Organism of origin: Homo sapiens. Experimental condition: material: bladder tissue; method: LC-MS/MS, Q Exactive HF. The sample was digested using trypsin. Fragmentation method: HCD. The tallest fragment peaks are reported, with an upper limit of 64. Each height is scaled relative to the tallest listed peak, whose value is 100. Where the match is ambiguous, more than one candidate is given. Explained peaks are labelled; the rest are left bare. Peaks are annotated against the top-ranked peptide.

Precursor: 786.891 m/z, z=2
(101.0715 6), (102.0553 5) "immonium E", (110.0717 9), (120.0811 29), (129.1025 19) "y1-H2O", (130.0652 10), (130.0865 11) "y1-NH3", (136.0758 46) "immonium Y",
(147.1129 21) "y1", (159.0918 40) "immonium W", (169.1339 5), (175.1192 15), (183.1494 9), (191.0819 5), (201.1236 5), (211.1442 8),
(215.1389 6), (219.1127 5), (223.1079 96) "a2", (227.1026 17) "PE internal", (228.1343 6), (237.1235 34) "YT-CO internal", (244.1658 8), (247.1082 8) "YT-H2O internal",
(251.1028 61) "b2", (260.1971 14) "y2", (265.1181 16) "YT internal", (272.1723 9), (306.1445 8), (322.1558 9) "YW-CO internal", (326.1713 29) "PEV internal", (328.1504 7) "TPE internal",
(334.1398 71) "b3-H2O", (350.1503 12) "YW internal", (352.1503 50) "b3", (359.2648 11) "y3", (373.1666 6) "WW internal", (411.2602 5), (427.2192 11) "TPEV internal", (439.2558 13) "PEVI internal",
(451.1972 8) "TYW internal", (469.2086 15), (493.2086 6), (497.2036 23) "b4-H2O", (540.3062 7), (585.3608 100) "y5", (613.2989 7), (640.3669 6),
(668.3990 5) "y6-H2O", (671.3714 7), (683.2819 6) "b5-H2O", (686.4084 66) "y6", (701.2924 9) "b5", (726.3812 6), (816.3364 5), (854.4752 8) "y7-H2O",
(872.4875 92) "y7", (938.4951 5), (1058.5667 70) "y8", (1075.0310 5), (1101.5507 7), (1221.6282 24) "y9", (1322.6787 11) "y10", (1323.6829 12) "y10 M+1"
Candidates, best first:
1. SYTYWWTPEVIK | secure
Elemental formula: C78H105N15O20
Monoisotopic mass: 1571.7660 Da
Explained intensity: 82%
Cleavages seen: 9 of 11
Species: Homo sapiens
Residues whose order the peaks leave open: S1-Y2, P8-E9